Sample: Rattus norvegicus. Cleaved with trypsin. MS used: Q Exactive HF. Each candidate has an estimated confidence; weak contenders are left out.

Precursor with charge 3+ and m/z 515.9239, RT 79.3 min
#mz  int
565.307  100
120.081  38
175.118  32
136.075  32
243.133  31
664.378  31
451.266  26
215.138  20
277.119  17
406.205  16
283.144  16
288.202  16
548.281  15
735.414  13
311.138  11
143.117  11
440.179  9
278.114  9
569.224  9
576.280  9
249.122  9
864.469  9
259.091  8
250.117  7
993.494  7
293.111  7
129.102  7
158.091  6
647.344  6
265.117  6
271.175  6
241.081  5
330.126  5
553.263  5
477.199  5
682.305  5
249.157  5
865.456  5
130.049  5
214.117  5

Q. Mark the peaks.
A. 120.081 -> F immonium | 136.075 -> Y immonium | 158.091 -> y1-NH3 | 175.118 -> y1 | 214.117 -> int(VN) | 215.138 -> a2 | 241.081 -> int(EE-H2O) | 243.133 -> b2 | 249.122 -> int(FE-CO) | 250.117 -> int(NY-CO) | 259.091 -> int(EE) | 265.117 -> int(EY-CO) | 271.175 -> y2-NH3 | 277.119 -> int(FE) | 278.114 -> int(NY) | 283.144 -> int(YF-CO) | 288.202 -> y2 | 293.111 -> int(EY) | 311.138 -> int(YF) | 330.126 -> int(EEA) | 440.179 -> int(EYF) | 451.266 -> y3 | 477.199 -> int(FEEA) | 548.281 -> y4-NH3 | 553.263 -> b4 | 565.307 -> y4 | 569.224 -> int(EYFE) | 647.344 -> y5-NH3 | 664.378 -> y5 | 682.305 -> b5 | 735.414 -> y6 | 993.494 -> y8

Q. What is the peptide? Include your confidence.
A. IEYFEEAVNYLR 0.99

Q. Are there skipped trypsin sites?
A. It has none.

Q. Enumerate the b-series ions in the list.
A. b2, b4 and b5.